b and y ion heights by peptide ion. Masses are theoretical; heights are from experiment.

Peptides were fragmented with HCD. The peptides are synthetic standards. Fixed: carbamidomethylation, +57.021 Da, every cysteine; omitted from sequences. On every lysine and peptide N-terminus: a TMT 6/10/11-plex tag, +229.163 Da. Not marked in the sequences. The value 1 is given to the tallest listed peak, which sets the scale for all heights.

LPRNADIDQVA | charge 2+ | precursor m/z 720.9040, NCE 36
189.123/0.02 <y2>
343.254/0.09 <b1>
448.761/0.35 <b6 2+>
505.303/0.03 <b7 2+>
562.817/1.00 <b8 2+>
626.846/0.46 <b9 2+>
676.380/0.08 <b10 2+>
896.515/0.08 <b6>
1009.599/0.01 <b7>
1098.554/0.07 <y10>
1124.626/0.14 <b8>
1252.685/0.06 <b9>

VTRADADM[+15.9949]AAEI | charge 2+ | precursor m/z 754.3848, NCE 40
132.102/0.05 <y1>
261.145/0.01 <y2>
329.239/0.05 <b1>
422.248/0.04 <b6 2+>
430.286/0.03 <b2>
479.761/1.00 <b7 2+>
553.279/0.19 <b8 2+>
586.387/0.02 <b3>
588.798/0.11 <b9 2+>
624.316/0.06 <b10 2+>
688.838/0.03 <b11 2+>
772.451/0.06 <b5>
843.489/0.01 <b6>
958.516/0.10 <b7>

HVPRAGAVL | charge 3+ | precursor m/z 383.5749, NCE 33
132.102/0.38 <y1>
184.118/0.02 <b1 2+>
231.170/0.03 <y2>
360.229/0.05 <b4 2+>
367.229/0.19 <b1>
424.259/0.23 <b6 2+>
459.777/1.00 <b7 2+>
466.298/0.10 <b2>
509.311/0.16 <b8 2+>
683.420/0.05 <y7>
918.547/0.04 <b7>

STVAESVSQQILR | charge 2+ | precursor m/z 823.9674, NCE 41
175.119/1.00 <y1>
288.203/0.12 <y2>
317.202/0.62 <b1>
401.287/0.09 <y3>
418.250/0.42 <b2>
517.318/0.41 <b3>
529.346/0.10 <y4>
588.355/0.30 <b4>
657.404/0.06 <y5>
717.398/0.42 <b5>
744.436/0.07 <y6>
804.430/0.42 <b6>
843.505/0.08 <y7>
903.498/0.15 <b7>
930.537/0.25 <y8>
990.531/0.15 <b8>
1059.579/0.12 <y9>
1118.589/0.09 <b9>
1130.616/0.28 <y10>
1229.685/0.11 <y11>
1330.733/0.08 <y12>

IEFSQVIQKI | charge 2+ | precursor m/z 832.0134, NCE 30
343.254/0.47 <b1>
472.297/0.51 <b2>
489.360/0.26 <y2>
617.418/0.34 <y3>
619.365/0.20 <b3>
706.397/0.14 <b4>
730.502/0.31 <y4>
766.466/1.00 <b9 2+>
829.571/0.19 <y5>
834.456/0.23 <b5>
933.524/0.26 <b6>
957.629/0.09 <y6>
1044.661/0.15 <y7>
1046.608/0.17 <b7>
1174.667/0.09 <b8>
1191.730/0.16 <y8>
1320.772/0.18 <y9>

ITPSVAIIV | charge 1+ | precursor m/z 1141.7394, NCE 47
231.170/0.02 <y2>
343.254/1.00 <b1>
444.302/0.53 <b2>
541.355/0.02 <b3>
628.387/0.28 <b4>
727.455/0.09 <b5>
798.492/0.03 <b6>

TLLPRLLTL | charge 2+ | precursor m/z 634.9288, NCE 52
132.102/0.06 <y1>
233.150/0.12 <y2>
331.218/0.66 <b1>
405.774/0.08 <b5 2+>
444.302/1.00 <b2>
557.386/0.64 <b3>
654.439/0.03 <b4>
712.472/0.06 <y6>
825.556/0.03 <y7>
938.640/0.01 <y8>

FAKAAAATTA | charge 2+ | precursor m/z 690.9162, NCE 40
191.103/0.17 <y2>
292.150/0.02 <y3>
377.239/0.25 <b1>
448.276/0.16 <b2>
474.308/0.90 <b5 2+>
509.826/1.00 <b6 2+>
545.345/0.61 <b7 2+>
595.869/0.21 <b8 2+>
646.392/0.04 <b9 2+>
805.534/0.06 <b3>
876.571/0.05 <b4>
933.557/0.08 <y8>
947.608/0.07 <b5>
1004.594/0.03 <y9>
1018.645/0.06 <b6>
1089.682/0.03 <b7>

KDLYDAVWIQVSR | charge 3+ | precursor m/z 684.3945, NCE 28
175.119/0.12 <y1>
262.151/0.03 <y2>
294.218/0.03 <b1 2+>
351.731/0.78 <b2 2+>
361.219/0.04 <y3>
394.724/0.03 <y6 2+>
408.273/0.21 <b3 2+>
489.278/0.09 <y4>
489.805/0.17 <b4 2+>
547.318/1.00 <b5 2+>
582.837/0.34 <b6 2+>
602.362/0.12 <y5>
632.371/0.57 <b7 2+>
725.411/0.25 <b8 2+>
781.953/0.09 <b9 2+>
788.441/0.20 <y6>
845.982/0.08 <b10 2+>
887.510/0.06 <y7>
895.516/0.03 <b11 2+>
939.032/0.03 <b12 2+>
958.547/0.21 <y8>
1073.574/0.06 <y9>
1164.667/0.01 <b6>
1236.637/0.02 <y10>
1263.735/0.01 <b7>
1349.721/0.07 <y11>